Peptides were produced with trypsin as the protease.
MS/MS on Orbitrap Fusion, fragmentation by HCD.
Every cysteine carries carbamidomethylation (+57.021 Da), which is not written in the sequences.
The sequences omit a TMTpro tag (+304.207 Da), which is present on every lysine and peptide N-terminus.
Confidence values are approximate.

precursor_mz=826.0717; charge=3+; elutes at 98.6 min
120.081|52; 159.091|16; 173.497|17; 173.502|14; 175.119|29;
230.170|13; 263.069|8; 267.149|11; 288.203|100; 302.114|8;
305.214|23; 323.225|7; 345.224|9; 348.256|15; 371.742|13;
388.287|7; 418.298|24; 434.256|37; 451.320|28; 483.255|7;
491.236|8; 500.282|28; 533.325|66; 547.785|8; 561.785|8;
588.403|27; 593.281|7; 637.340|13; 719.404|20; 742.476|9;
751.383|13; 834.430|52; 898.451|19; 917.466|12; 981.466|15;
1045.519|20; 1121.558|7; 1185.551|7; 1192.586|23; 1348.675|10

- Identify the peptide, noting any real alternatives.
  #1 EVWDM(+15.99)FGVFFFNHPDLR | 99%

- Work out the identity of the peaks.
  y(1) (175.12); y(2) (288.20); y(4) (500.28); y(5) (637.34); y(6) (751.38); y(7) (898.45); y(8) (1045.52); y(9) (1192.59); y(11) (1348.68); b(1) (434.26); b(2) (533.33); b(3) (719.40); b(4) (834.43); b(5) (981.47); b(7) (1185.55); y(4)-17 (483.26); b(5)-64 (917.47); b(7)-64 (1121.56); int(DM(+15.99)) (263.07); int(WD) (302.11); imm F (120.08); imm W (159.09); whole tag (305.21)

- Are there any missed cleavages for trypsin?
  No.

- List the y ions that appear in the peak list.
  y1, y2, y4, y5, y6, y7, y8, y9 and y11.